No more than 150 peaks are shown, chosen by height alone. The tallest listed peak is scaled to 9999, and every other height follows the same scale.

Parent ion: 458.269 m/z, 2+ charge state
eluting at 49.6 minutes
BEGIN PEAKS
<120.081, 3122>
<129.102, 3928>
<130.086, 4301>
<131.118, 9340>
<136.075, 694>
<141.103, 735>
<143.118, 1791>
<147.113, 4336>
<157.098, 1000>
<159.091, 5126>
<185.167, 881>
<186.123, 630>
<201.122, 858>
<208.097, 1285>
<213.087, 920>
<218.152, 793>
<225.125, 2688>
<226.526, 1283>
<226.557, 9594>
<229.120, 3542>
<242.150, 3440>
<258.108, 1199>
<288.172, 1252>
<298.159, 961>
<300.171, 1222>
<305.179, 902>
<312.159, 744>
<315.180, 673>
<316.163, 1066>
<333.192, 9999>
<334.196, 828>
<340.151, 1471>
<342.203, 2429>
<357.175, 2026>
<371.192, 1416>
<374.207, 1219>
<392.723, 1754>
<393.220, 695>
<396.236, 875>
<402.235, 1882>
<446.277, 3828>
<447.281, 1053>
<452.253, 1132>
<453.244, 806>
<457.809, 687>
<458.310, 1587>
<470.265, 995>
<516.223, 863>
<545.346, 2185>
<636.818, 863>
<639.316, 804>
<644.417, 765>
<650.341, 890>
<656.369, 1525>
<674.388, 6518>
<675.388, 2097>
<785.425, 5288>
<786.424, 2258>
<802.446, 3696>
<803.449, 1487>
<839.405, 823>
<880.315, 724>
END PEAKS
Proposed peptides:
1. LQEVLWK (confidence 0.99)
PTMs: none; Chemical formula: C44H70N10O11; Intensity explained: 61%; Bonds covered: 6 of 6; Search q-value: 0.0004; From protein: NAD-binding protein (FOMPIDRAFT_152453, S8DQE6); Protein positions: 122-128; Measured neutral mass: 914.523 Da; Order not fixed by the main ion series: none
Fragment ions:
ion	m/z
y1-H2O+	129.102
y1-NH3+	130.086
y1+	147.113
immonium W	159.091
int. EV-CO	201.122
b2-NH3+	225.125
int. EV	229.120
b2+	242.150
int. QE	258.108
int. LW	300.171
y2-H2O+	315.180
y2-NH3+	316.163
y2+	333.192
y2+ isotope	334.196
int. EVL	342.203
int. QEV	357.175
b3+	371.192
y6-H2O++	392.723
y3+	446.277
y3+ isotope	447.281
b4-H2O+	452.253
b4+	470.265
y4+	545.346
y5+	674.388
y5+ isotope	675.388
y6-NH3+	785.425
y6-NH3+ isotope	786.424
y6+	802.446
y6+ isotope	803.449

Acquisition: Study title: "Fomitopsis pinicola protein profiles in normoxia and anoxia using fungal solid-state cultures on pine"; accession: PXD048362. Sample from Fomitopsis pinicola. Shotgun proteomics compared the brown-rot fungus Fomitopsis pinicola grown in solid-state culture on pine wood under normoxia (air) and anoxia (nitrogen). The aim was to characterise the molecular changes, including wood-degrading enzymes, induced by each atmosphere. Cleavage enzyme: trypsin. Instrument | Orbitrap Exploris 480.